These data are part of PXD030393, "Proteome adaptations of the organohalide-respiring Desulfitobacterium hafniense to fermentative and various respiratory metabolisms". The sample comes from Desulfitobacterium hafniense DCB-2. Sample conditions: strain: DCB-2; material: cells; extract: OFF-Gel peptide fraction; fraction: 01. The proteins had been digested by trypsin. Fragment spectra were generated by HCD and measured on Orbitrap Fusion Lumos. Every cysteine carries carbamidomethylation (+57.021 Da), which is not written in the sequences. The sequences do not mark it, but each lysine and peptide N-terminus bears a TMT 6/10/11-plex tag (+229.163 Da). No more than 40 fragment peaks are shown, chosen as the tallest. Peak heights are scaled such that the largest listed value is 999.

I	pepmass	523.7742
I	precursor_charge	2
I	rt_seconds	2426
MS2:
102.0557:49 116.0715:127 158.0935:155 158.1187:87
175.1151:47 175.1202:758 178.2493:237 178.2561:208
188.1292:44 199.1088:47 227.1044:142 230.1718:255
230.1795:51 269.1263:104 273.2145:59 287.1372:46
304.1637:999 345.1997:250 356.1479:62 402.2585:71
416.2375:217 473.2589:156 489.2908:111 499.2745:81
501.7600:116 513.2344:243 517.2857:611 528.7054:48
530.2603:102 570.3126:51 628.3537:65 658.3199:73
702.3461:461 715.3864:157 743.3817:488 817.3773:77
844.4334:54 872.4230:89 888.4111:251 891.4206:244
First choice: DATPEER [0.90]
Mods: only the fixed ones; Formula: C40[13C]4H72N11[15N]O17; Calculated monoisotopic mass: 1045.5243 Da; Share of listed intensity explained: 72%; Cleavages seen: 5 of 6; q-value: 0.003; Protein match: Bifunctional protein GlmU (glmU, B8FY55); Protein positions: 156-162; Measured neutral mass: 1045.534 Da; Residues the ladder does not order: P4-E5
Peak identities: 175.1202 -> y1; 304.1637 -> y2; 530.2603 -> y4; 702.3461 -> y6; 345.1997 -> b1; 416.2375 -> b2; 517.2857 -> b3; 743.3817 -> b5; 872.4230 -> b6; 158.0935 -> y1-NH3; 287.1372 -> y2-NH3; 513.2344 -> y4-NH3; 499.2745 -> b3-H2O; 489.2908 -> a3; 715.3864 -> a5; 844.4334 -> a6; 199.1088 -> internal TP; 227.1044 -> internal PE; 356.1479 -> internal PEE; 102.0557 -> imm(E); 230.1718 -> intact tag